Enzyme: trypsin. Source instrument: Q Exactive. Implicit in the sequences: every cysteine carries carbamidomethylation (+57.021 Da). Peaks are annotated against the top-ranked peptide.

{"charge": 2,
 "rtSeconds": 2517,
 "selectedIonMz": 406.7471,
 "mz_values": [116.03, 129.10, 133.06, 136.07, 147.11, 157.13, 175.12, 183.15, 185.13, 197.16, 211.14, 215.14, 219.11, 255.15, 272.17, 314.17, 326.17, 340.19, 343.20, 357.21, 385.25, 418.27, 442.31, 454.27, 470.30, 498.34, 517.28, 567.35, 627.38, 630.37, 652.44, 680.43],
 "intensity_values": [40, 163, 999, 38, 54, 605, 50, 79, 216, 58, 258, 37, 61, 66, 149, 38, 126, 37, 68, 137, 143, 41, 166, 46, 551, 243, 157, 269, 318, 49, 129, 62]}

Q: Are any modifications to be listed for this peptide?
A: No, none to report.

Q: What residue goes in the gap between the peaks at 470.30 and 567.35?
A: The peaks are 97.05 apart, matching proline (P) with residue mass 97.05.

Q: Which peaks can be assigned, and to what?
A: {"y1 +N": 133.06, "y3 +PL": 343.20, "b3 +KLD": 357.21, "b4 +I": 470.30, "b5 +P": 567.35, "b6 +L": 680.43, "y1-NH3": 116.03, "y3-NH3": 326.17, "b3-NH3": 340.19, "a6": 652.44, "int IP-CO": 183.15, "int IP": 211.14}

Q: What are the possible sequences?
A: KLDIPLN
Confidence: firm, 98%
Further peaks fit a co-eluting peptide: ALEIIPR [z=2] - y1 175.12, b2 185.13, y2 272.17, b3 314.17, y3 385.25, y4 498.34, y5 627.38